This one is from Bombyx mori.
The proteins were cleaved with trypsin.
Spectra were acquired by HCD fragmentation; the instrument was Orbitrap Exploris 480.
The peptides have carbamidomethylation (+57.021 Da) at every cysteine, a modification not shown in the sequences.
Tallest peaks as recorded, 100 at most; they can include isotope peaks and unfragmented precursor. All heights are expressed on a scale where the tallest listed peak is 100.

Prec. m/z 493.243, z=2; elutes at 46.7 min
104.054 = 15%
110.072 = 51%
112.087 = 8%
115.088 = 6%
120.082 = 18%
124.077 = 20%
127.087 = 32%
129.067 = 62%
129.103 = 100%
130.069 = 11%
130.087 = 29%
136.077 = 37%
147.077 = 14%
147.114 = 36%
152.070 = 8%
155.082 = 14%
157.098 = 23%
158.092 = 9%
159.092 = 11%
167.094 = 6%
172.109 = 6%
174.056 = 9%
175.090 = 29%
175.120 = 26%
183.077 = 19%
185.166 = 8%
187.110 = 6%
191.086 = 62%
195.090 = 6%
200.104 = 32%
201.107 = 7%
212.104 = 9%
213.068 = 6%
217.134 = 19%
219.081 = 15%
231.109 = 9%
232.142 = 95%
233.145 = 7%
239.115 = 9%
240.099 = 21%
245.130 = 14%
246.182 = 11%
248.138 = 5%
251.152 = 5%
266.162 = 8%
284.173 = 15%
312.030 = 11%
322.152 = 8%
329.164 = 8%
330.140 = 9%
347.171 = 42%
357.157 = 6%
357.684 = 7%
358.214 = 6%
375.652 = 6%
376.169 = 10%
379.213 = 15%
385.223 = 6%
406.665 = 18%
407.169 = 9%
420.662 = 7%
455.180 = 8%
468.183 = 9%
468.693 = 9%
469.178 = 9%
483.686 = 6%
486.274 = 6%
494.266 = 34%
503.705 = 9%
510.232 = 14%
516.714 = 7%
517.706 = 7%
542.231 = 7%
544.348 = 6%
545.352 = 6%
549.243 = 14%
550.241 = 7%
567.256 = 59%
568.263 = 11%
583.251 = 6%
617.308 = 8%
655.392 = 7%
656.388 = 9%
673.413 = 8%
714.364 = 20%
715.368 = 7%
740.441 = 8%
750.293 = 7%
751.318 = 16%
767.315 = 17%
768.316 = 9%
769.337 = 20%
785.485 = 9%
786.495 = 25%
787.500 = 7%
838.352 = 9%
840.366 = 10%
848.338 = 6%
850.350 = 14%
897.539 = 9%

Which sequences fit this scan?
GVDPFDAHK (0.99)

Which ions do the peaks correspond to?
immonium H = 110.072, immonium F = 120.082, a2 = 129.103, y1-NH3 = 130.087, y1 = 147.114, b2 = 157.098, y2-H2O = 266.162, y2 = 284.173, y6²⁺ = 357.684, y5 = 617.308, y6 = 714.364, y6 isotope = 715.368

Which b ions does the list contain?
b2.

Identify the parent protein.
Myofilin variant A (778476, A0A8R2C704), residues 120 to 128.

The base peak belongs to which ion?
Identity of m/z 129.103: a2 - the first 2 residues (GV), charge 1+, minus CO.